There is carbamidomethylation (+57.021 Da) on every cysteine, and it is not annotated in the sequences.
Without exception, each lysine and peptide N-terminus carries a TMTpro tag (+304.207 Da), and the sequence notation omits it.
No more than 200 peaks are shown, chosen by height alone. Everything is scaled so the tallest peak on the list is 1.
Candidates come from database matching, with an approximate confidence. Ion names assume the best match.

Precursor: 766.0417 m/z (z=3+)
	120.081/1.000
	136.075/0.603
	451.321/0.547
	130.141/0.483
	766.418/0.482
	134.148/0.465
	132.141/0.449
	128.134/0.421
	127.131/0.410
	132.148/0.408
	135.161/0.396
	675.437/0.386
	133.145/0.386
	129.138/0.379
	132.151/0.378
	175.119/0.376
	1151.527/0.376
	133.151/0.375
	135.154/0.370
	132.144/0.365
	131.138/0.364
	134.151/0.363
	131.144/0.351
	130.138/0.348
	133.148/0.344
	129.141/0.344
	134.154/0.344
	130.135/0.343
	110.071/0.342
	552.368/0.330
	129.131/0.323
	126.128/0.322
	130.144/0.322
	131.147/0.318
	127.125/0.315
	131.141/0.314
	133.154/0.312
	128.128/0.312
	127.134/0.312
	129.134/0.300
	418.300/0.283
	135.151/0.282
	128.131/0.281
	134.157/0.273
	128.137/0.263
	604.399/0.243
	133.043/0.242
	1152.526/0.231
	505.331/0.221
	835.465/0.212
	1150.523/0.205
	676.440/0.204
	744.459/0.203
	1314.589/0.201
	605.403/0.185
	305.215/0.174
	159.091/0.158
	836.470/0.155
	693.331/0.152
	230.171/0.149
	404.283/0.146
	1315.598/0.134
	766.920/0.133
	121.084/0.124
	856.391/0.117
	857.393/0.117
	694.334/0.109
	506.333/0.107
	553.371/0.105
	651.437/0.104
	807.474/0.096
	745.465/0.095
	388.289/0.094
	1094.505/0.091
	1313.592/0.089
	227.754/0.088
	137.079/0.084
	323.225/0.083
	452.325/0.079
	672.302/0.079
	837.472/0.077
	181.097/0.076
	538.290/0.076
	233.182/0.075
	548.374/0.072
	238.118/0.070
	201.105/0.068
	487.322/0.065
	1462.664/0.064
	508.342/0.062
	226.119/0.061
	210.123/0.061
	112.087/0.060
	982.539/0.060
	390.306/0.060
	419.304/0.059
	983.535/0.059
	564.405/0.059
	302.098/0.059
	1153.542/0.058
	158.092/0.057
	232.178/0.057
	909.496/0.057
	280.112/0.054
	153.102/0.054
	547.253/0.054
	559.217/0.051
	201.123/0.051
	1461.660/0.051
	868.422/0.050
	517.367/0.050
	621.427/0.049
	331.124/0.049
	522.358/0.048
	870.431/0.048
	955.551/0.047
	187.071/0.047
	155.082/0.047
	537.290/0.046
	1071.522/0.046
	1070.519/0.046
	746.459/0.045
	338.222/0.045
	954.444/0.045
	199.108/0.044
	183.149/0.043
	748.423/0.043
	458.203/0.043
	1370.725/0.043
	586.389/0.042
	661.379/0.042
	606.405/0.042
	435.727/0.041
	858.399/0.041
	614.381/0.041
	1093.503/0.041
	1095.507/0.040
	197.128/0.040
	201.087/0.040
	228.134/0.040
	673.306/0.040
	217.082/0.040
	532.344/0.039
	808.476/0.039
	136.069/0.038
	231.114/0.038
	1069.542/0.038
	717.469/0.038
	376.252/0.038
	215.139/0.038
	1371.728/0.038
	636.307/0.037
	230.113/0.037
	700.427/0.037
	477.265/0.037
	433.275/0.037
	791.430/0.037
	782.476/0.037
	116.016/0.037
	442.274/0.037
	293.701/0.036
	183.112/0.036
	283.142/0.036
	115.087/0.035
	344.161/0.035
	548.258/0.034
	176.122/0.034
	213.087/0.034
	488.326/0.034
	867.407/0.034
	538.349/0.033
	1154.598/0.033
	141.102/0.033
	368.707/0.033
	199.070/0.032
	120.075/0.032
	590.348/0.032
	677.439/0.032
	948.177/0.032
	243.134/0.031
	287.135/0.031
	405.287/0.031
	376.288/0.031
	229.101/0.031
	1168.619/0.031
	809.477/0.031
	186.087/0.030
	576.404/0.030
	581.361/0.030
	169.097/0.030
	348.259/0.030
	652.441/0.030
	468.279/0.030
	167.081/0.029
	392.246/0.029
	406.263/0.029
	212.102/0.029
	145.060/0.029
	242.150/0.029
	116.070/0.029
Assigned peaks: nothing assigned
Match: no reliable match

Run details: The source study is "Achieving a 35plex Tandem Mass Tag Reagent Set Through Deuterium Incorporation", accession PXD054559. The sample comes from Homo sapiens. The sample: material: cells. Digestion: trypsin. The technique used to fragment the peptides was HCD.